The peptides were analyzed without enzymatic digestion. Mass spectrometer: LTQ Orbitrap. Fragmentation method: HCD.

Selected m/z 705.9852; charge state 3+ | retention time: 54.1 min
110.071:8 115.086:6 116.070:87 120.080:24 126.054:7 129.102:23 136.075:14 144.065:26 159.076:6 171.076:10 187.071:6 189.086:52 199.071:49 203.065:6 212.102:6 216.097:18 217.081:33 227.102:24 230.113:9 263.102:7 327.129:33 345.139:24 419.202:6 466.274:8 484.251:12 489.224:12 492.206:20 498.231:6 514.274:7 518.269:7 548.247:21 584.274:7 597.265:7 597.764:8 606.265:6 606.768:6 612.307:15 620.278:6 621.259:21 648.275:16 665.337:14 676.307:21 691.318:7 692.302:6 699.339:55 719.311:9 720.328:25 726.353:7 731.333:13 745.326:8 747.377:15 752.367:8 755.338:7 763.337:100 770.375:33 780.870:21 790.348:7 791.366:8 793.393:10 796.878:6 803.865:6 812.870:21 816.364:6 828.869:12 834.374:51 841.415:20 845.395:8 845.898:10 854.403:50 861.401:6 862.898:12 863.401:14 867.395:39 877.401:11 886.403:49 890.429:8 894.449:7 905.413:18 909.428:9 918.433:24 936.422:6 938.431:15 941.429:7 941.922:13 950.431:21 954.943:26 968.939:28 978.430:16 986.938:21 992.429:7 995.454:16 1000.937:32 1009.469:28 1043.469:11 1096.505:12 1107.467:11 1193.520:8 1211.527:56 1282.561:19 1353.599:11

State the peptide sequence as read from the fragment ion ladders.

The 3+ precursor ion, m/z 705.9852, has neutral mass 2114.934 Da.

y ions read from the C-terminal end; the starting point is water plus a proton (19.018):
y1 116.070: +97.052 = P
y? 548.247: +432.177 = residues not identified by this step
y? 676.307: +128.060 = Q
y? 763.337: +87.030 = S
y? 834.374: +71.037 = A
y? 905.413: +71.039 = A
y? 1107.467: +202.054 = a gap consistent with D + S
Between the last y ion and the whole peptide (MH+): 1008.47 = residues not identified by this step

b series, N-terminal end first, starting from the mass of a proton (1.007):
b2 217.081: +216.074 = a gap consistent with C + L/I, or D + T, or E + S
b3 345.139: +128.058 = Q
b4 492.206: +147.067 = F
b6 747.377: +255.171 = a gap consistent with R + V
b7 894.449: +147.072 = F
b8 1009.469: +115.020 = D
b9 1096.505: +87.036 = S
b10 1211.527: +115.022 = D
b11 1282.561: +71.034 = A
b12 1353.599: +71.038 = A

Combined: (216.074 Da)QF(255.171 Da)FDSDAASQ(432.177 Da)P. These steps give only the mass of each gap.

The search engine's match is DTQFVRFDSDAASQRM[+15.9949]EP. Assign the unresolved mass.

216.074: DT, 216.075 by calculation
255.171: VR, 255.170 by calculation
432.177: RM[+15.9949]E, 432.179 by calculation
Its calculated mass is 2114.933 Da, and the precursor gives 2114.934.

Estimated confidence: very high
Annotation: 116.070 -> y(1), 548.247 -> y(4), 676.307 -> y(5), 763.337 -> y(6), 834.374 -> y(7), 905.413 -> y(8), 1107.467 -> y(10), 812.870 -> y(14)^2+, 886.403 -> y(15)^2+, 950.431 -> y(16)^2+, 217.081 -> b(2), 345.139 -> b(3), 492.206 -> b(4), 747.377 -> b(6), 894.449 -> b(7), 1009.469 -> b(8), 1096.505 -> b(9), 1211.527 -> b(10), 606.265 -> b(10)^2+, 1282.561 -> b(11), 1353.599 -> b(12), 862.898 -> b(15)^2+, 936.422 -> b(16)^2+, 1000.937 -> b(17)^2+, 227.102 -> y(2)-H2O, 484.251 -> y(4)-CH4SO, 612.307 -> y(5)-CH4SO, 699.339 -> y(6)-CH4SO, 745.326 -> y(6)-H2O, 770.375 -> y(7)-CH4SO, 816.364 -> y(7)-H2O, 841.415 -> y(8)-CH4SO, 1043.469 -> y(10)-CH4SO, 780.870 -> y(14)-CH4SO^2+, 803.865 -> y(14)-H2O^2+, 854.403 -> y(15)-CH4SO^2+, 877.401 -> y(15)-H2O^2+, 918.433 -> y(16)-CH4SO^2+, 941.429 -> y(16)-H2O^2+, 941.922 -> y(16)-NH3^2+, 199.071 -> b(2)-H2O, 327.129 -> b(3)-H2O, 1193.520 -> b(10)-H2O, 597.265 -> b(10)-H2O^2+, 189.086 -> a(2), 159.076 -> internal AS, 187.071 -> internal DA, 203.065 -> internal DS, 212.102 -> internal TQ-H2O, 216.097 -> internal SQ, 230.113 -> internal TQ, 263.102 -> internal FD, 419.202 -> internal RFD, 518.269 -> internal VRFD, 120.080 -> immonium F, 597.764 -> b(10)-H2O^2+ isotope, 606.768 -> b(10)^2+ isotope, 863.401 -> b(15)^2+ isotope